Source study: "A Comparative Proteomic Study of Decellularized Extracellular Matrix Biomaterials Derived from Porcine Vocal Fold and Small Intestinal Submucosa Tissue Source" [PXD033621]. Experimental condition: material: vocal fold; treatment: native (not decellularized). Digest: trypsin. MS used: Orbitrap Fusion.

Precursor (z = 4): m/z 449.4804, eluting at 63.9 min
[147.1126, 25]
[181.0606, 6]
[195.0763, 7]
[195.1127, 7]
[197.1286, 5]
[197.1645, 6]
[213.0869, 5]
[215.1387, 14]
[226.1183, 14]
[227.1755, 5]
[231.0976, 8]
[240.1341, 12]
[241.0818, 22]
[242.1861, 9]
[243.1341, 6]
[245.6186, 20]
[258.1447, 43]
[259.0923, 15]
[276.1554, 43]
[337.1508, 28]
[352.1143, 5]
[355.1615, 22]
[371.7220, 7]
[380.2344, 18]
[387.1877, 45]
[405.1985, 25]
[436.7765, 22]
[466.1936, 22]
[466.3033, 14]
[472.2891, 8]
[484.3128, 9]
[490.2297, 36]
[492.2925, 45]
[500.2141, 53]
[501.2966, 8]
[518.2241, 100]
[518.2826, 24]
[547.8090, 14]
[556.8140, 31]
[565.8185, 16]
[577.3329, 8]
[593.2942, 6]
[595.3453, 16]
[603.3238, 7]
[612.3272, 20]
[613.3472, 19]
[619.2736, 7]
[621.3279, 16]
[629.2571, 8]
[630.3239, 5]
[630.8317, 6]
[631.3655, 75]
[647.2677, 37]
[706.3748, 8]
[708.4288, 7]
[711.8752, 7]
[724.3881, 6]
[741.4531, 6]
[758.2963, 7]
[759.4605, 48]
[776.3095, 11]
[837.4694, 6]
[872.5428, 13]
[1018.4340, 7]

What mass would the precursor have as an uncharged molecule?
In daltons, 1793.892, from (m/z − 1.00728) × 4.

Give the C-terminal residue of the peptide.
That is lysine (K).

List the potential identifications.
EDKYEEEIKLLEEK
Posterior probability: 99%
Other possibilities: none

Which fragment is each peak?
{"y1": 147.11, "int. EI-CO": 215.14, "int. LL": 227.18, "int. EE-CO": 231.10, "int. EE-H2O": 241.08, "int. IK": 242.19, "int. EI": 243.13, "y2-H2O": 258.14, "int. EE": 259.09, "y2": 276.16, "b3-H2O": 355.16, "y6-NH3^2+": 371.72, "y6^2+": 380.23, "y3-H2O": 387.19, "y3": 405.20, "y7^2+": 436.78, "int. EIKL": 484.31, "y8-H2O^2+": 492.29, "y8^2+": 501.30, "b4-H2O": 518.22, "y4": 518.28, "y9-H2O^2+": 556.81, "y9^2+": 565.82, "y5": 631.37, "b5-H2O": 647.27, "y11^2+": 711.88, "y6-H2O": 741.45, "y6": 759.46, "b6-H2O": 776.31, "y7": 872.54, "b8-H2O": 1018.43}